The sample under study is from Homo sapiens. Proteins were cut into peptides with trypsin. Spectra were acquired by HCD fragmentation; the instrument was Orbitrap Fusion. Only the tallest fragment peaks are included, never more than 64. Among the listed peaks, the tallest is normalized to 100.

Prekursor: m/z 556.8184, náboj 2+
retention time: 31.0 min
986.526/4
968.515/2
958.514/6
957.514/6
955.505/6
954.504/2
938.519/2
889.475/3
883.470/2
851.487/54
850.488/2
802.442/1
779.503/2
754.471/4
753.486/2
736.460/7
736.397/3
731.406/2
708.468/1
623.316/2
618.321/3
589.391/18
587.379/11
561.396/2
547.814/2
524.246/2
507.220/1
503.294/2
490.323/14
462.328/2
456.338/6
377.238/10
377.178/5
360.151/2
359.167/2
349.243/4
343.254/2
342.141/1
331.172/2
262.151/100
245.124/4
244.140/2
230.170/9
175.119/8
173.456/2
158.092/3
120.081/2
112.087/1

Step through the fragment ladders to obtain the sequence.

Neutral precursor mass: 1111.622 Da, from m/z 556.8184 at charge 2+.

The y series is read from the C-terminus and starts from water plus a proton (19.018):
y1 175.119: +156.101 = R
y2 262.151: +87.032 = S
y3 377.178: +115.027 = a gap consistent with D
y4 524.246: +147.068 = F
y5 623.316: +99.070 = V
y6 736.397: +113.081 = L/I
Subtracting the last y ion from MH+: 376.23 = F with the terminal +229.16

In the b series, reading runs from the N-terminus and begins at a proton (1.007):
b1 377.238: +376.231 = F with the terminal +229.16
b2 490.323: +113.085 = L/I
b3 589.391: +99.068 = V
b4 736.460: +147.069 = F
b5 851.487: +115.027 = a gap consistent with D
b6 938.519: +87.032 = S
Going from the last b ion to the whole peptide (MH+ minus water): 156.10 = R

Combined: (+229.16)-FLVF(115.027 Da)SR. These steps give only the mass of each gap. Leu and Ile weigh the same, so both are written L.

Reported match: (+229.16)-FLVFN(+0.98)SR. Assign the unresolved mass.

115.027 = N(+0.98) (calculated 115.027)
Whole peptide: calculated 1111.623 Da, measured 1111.622.

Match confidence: confident
What each peak is: 262.15 = y2 | 851.49 = b5 | 589.39 = b3 | 490.32 = b2 | 377.24 = b1 | 230.17 = tag ion | 175.12 = y1 | 736.46 = b4 | 377.18 = y3 | 245.12 = y2-NH3 | 349.24 = a1 | 736.40 = y6 | 158.09 = y1-NH3 | 360.15 = y3-NH3 | 547.81 = precursor-H2O++ | 938.52 = b6 | 462.33 = a2 | 561.40 = a3 | 120.08 = F immonium | 244.14 = y2-H2O | 359.17 = y3-H2O | 524.25 = y4 | 623.32 = y5 | 708.47 = a4 | 507.22 = y4-NH3 | 112.09 = R-NH3 immonium